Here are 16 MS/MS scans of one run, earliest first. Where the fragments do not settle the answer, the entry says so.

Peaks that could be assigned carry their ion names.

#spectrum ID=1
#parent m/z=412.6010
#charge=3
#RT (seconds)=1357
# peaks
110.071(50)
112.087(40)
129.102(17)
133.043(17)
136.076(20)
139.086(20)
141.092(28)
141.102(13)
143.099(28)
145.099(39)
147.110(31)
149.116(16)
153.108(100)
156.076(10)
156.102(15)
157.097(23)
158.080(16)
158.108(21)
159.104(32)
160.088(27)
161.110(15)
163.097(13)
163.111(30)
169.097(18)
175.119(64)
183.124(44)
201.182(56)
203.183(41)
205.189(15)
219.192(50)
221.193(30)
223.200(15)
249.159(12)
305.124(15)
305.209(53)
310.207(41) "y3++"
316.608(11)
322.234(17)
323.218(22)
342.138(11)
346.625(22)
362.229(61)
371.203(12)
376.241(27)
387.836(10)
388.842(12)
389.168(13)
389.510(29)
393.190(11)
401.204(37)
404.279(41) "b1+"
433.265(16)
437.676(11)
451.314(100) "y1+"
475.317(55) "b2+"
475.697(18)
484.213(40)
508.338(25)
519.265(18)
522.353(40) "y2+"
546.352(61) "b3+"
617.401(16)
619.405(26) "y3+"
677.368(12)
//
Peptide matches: {"(itraq8)-VAAAPAK(itraq8)": "80%", "something unlisted": "20%"}

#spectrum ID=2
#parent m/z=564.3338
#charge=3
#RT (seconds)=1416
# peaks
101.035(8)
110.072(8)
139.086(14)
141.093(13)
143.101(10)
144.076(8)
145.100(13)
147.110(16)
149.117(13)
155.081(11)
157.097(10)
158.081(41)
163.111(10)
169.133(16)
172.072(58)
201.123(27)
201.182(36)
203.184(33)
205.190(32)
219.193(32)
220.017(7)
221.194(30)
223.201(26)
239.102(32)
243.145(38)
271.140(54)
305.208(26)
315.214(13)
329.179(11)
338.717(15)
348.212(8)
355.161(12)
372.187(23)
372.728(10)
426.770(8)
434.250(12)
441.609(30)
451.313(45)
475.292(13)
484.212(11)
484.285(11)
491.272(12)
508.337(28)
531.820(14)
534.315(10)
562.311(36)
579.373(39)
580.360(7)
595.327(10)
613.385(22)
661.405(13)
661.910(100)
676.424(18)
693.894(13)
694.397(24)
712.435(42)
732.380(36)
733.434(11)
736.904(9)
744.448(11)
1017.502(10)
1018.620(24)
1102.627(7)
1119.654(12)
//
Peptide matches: no peptide assigned

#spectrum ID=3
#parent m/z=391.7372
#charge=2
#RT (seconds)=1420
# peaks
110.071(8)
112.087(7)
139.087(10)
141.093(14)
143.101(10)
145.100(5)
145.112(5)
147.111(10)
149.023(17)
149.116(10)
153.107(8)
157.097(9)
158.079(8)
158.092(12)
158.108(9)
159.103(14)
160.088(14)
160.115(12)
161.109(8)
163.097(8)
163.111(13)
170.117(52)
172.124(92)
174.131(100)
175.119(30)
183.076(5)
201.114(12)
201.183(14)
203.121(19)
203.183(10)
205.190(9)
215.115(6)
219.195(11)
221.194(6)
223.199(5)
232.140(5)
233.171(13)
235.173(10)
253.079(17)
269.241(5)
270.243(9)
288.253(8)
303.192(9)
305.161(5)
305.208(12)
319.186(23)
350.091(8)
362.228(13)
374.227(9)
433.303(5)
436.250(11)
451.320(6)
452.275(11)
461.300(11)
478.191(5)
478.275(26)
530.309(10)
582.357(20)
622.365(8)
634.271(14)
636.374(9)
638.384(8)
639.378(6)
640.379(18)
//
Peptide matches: unassigned

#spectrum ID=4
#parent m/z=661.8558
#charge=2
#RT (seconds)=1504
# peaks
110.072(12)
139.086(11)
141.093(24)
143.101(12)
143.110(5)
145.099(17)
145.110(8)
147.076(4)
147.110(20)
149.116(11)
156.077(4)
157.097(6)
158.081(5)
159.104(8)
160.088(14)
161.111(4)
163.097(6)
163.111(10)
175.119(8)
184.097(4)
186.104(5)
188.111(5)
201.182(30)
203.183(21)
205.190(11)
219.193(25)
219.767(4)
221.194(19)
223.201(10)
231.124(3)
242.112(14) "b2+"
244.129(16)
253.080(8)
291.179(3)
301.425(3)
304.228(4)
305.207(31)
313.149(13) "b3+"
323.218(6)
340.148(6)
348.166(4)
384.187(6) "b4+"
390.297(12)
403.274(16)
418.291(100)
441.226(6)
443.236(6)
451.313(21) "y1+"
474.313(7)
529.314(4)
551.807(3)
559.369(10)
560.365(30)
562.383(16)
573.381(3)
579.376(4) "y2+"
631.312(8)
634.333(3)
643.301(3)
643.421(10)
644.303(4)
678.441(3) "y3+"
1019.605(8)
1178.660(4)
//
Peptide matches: {"(ac)-AQAATC(cam)VQK(itraq8)": "85%", "something unlisted": "15%"}

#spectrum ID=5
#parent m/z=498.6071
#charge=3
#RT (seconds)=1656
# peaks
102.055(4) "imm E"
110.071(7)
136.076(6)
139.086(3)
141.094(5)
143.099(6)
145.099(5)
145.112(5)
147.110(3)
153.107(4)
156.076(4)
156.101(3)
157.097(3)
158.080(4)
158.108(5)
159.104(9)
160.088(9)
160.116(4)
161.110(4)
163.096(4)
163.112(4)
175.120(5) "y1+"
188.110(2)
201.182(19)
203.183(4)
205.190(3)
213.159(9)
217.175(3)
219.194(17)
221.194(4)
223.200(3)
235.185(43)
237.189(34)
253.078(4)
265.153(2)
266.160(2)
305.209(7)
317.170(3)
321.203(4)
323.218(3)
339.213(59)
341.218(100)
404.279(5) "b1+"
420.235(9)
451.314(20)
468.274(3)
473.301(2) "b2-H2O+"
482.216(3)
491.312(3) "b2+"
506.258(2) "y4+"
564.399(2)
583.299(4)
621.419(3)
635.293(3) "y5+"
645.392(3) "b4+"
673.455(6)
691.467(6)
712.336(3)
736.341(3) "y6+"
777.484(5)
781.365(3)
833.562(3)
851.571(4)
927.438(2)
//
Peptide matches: {"(itraq8)-VSPGLTEETTR": "85%", "something unlisted": "15%"}

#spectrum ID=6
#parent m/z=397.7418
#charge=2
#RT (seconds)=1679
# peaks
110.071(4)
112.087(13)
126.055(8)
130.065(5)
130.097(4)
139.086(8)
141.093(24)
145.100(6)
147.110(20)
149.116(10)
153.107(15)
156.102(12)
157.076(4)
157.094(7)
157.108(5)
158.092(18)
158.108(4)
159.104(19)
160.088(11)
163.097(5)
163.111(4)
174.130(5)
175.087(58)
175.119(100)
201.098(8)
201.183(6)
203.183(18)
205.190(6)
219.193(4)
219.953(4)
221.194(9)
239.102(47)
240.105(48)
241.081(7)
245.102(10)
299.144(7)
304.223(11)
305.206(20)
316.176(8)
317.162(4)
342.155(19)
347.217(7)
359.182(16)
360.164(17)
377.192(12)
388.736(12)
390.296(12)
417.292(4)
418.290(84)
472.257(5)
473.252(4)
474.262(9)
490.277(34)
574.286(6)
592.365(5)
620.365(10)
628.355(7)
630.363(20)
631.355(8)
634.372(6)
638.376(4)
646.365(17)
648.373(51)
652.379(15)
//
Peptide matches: none found

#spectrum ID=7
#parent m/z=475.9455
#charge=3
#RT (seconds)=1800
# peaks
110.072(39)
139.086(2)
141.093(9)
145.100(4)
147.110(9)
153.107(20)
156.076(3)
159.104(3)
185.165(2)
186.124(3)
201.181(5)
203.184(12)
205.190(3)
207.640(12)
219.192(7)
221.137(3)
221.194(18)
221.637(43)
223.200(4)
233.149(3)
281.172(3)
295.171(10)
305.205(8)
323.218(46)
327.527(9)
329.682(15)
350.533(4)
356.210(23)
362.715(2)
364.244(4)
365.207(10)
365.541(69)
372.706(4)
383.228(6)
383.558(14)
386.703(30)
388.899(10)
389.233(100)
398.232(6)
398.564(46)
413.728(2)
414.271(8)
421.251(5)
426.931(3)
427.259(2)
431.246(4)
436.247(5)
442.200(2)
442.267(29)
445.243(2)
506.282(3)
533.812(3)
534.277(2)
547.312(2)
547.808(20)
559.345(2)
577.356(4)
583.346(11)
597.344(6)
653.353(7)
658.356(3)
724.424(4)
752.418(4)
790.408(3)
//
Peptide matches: no peptide assigned

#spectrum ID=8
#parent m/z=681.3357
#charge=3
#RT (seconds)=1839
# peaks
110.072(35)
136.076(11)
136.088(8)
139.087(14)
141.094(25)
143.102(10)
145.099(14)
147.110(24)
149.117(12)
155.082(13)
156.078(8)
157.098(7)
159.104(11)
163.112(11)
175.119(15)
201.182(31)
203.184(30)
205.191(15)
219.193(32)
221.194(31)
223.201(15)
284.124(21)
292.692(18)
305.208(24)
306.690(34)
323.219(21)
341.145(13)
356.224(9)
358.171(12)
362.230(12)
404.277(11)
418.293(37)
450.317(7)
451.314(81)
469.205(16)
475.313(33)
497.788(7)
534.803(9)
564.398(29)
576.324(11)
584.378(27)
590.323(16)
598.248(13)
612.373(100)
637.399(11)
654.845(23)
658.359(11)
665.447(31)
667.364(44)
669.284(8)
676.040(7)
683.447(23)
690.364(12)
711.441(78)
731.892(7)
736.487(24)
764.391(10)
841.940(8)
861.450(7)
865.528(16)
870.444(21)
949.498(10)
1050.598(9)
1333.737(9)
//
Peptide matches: unassigned

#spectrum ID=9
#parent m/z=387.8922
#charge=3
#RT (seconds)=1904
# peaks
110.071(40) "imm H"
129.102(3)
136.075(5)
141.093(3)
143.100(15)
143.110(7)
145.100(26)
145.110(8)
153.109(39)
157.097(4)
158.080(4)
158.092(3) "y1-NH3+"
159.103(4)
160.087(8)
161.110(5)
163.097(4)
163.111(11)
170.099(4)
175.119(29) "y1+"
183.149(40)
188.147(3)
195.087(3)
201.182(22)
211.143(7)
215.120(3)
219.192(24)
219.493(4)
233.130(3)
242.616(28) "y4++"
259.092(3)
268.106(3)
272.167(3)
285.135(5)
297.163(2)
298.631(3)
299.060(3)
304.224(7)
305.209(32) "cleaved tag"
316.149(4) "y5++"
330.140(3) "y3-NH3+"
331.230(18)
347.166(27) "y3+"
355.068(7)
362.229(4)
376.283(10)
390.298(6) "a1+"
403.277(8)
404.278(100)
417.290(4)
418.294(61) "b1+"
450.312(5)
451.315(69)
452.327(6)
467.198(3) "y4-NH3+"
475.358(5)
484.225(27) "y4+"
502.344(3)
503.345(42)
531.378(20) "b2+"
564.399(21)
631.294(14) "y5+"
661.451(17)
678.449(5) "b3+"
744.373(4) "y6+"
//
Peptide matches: {"(itraq8)-LLFHGDR": "75%", "something unlisted": "25%"}

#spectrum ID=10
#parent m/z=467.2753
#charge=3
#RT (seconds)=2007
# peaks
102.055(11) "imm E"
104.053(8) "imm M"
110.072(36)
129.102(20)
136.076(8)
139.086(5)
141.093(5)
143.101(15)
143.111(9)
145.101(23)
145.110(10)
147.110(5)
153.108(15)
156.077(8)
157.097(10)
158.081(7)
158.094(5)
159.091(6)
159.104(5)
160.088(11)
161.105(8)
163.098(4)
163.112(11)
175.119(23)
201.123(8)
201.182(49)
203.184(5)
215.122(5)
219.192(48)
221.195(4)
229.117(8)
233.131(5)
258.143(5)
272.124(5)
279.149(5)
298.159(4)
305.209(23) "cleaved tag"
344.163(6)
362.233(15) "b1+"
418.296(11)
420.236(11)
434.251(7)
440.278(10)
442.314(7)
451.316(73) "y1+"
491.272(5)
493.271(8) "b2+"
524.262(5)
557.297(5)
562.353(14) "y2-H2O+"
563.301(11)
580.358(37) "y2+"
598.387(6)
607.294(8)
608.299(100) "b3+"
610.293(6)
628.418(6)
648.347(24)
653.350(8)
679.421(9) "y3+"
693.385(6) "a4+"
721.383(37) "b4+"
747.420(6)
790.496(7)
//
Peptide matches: {"(itraq8)-GMDLVEK(itraq8)": "95%"}

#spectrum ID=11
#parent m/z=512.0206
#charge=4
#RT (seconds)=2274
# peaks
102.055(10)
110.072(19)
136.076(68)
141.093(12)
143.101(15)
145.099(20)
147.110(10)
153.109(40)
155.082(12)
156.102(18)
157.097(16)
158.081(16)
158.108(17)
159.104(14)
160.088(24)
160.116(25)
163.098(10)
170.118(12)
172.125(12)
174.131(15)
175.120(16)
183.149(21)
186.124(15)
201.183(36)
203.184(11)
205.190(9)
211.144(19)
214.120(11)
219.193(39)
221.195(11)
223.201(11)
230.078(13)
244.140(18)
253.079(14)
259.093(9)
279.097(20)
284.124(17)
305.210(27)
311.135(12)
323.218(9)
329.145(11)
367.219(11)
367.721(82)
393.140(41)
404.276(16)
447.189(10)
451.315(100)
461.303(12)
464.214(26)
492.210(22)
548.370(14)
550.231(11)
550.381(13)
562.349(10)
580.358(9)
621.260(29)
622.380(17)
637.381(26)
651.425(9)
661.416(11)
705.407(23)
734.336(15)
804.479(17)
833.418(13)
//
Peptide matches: unknown

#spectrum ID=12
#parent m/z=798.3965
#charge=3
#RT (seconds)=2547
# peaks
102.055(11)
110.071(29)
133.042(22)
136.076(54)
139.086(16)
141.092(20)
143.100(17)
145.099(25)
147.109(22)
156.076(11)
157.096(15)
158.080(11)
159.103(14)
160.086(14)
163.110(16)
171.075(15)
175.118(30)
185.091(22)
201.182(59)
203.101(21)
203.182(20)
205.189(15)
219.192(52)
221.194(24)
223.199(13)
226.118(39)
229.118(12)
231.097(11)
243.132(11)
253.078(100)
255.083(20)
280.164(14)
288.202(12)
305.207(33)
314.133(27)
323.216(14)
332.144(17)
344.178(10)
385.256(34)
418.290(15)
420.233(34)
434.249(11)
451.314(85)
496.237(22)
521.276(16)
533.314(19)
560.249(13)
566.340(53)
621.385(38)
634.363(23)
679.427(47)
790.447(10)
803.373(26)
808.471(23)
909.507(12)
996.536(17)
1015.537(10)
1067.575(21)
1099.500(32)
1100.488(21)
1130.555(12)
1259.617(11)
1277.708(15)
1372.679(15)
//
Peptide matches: not identified

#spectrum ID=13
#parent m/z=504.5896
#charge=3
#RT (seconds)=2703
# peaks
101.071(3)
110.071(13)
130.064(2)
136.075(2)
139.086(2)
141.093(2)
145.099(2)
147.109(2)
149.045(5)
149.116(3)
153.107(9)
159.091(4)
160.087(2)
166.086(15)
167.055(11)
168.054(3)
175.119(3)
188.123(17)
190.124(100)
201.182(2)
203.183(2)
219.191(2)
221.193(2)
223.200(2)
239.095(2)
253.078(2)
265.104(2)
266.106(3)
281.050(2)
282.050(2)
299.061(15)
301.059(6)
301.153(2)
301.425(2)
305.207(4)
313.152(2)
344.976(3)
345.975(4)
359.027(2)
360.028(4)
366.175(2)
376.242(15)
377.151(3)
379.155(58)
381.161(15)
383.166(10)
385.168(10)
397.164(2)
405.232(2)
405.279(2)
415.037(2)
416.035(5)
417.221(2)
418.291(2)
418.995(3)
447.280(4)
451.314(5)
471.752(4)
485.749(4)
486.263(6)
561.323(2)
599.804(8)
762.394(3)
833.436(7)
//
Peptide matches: unassigned

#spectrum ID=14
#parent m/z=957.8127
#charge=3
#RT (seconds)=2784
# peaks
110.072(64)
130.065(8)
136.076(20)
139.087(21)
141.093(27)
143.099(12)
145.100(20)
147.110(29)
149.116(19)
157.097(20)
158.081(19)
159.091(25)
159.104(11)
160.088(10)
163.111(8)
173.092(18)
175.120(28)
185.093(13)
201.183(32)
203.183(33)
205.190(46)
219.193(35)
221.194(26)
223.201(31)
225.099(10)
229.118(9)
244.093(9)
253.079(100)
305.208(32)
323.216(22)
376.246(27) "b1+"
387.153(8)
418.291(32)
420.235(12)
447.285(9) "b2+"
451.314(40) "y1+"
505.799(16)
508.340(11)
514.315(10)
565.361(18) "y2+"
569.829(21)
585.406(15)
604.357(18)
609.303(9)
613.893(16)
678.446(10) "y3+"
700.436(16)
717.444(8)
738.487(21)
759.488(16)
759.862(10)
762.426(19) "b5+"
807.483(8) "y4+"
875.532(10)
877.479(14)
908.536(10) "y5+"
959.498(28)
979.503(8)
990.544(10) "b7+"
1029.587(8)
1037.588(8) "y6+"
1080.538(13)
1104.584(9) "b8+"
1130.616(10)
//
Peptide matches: {"(itraq8)-AASLDIDNMNEQDLETEINK(itraq8)": "90%"}

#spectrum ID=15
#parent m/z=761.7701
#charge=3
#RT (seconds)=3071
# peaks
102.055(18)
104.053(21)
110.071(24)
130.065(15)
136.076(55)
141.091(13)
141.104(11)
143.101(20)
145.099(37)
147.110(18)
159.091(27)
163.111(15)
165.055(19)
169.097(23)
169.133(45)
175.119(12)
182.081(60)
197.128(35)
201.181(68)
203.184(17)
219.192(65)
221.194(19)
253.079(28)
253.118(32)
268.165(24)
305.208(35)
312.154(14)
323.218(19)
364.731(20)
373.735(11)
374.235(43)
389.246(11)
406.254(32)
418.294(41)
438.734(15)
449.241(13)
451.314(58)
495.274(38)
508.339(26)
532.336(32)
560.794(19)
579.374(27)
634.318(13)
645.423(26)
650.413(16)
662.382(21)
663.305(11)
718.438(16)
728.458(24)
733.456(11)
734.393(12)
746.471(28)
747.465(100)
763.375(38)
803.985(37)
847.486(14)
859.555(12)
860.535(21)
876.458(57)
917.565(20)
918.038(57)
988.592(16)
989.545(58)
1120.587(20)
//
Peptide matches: unassigned

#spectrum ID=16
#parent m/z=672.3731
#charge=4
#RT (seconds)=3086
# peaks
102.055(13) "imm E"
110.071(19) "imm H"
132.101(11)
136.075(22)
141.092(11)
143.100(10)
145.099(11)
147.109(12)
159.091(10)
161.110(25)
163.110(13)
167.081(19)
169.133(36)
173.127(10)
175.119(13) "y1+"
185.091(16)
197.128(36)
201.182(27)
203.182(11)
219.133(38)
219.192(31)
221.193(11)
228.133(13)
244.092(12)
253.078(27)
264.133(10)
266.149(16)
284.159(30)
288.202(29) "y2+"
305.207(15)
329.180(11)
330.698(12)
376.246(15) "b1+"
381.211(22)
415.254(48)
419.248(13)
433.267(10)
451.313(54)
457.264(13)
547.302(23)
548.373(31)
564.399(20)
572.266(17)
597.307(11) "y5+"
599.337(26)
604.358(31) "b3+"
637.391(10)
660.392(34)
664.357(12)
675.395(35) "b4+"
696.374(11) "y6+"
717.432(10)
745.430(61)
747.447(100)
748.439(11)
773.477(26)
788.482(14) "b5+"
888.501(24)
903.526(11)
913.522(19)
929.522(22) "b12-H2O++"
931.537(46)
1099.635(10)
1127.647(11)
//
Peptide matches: {"(itraq8)-ALDALENALNNK(itraq8)DVGHDLR": "90%"}

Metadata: Sample organism: Penaeus vannamei. The sample: material: hepatopancreas; treatment: white spot syndrome virus infection; time: 12 h post infection. The proteins had been digested by trypsin. Data acquired on Q Exactive HF.